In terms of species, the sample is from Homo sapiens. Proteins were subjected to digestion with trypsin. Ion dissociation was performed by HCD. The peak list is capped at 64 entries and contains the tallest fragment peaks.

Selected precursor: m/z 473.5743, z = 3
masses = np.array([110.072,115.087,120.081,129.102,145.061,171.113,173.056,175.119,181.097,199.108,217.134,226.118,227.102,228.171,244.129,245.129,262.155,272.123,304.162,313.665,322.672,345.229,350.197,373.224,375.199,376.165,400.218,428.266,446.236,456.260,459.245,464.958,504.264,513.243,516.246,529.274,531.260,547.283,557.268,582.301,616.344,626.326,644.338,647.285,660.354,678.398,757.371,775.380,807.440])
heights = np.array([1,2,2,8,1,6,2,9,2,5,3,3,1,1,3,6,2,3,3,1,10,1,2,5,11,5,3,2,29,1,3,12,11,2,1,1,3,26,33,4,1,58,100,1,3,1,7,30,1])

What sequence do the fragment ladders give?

The neutral mass of the precursor (m/z 473.5743, 3+) is 1417.701 Da.

We read the y series from the C-terminus, starting from water plus a proton (19.018):
y1 175.119: +156.101 = R
y2 304.162: +129.043 = E
y3 375.199: +71.037 = A
y4 446.236: +71.037 = A
y5 547.283: +101.047 = T
From the final y ion to the full peptide (MH+): 871.43 = an unresolved gap

b series from the N-terminal end, starting value H+ (1.007):
b2 173.056: +172.049 = a mass that would fit D + G
b3 272.123: +99.067 = V
b4 400.218: +128.095 = K
b6 644.338: +244.120 = a mass that would fit F + P, or L/I + M
b7 775.380: +131.042 = M

b 775.380 plus y 547.283 differs from the neutral mass plus two protons by 97.05 = P

These steps get as far as (172.049 Da)VK(244.120 Da)MPTAAER, leaving the gaps open.

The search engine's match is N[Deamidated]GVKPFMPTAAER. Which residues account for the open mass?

- N[Deamidated]G: calculated 172.048, observed 172.049
- PF: calculated 244.121, observed 244.120
Its calculated mass is 1417.702 Da, and the precursor gives 1417.701.

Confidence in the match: confident, 99%
Identified fragments:
175.119,y1
304.162,y2
375.199,y3
446.236,y4
547.283,y5
173.056,b2
272.123,b3
400.218,b4
644.338,b6
322.672,b6++
775.380,b7
529.274,y5-H2O
626.326,b6-H2O
313.665,b6-H2O++
757.371,b7-H2O
145.061,a2
244.129,a3
616.344,a6
171.113,int PT-CO
181.097,int PT-H2O
199.108,int PT
217.134,int PF-CO
228.171,int VK
245.129,int PF
373.224,int KPF
504.264,int KPFM
120.081,imm. F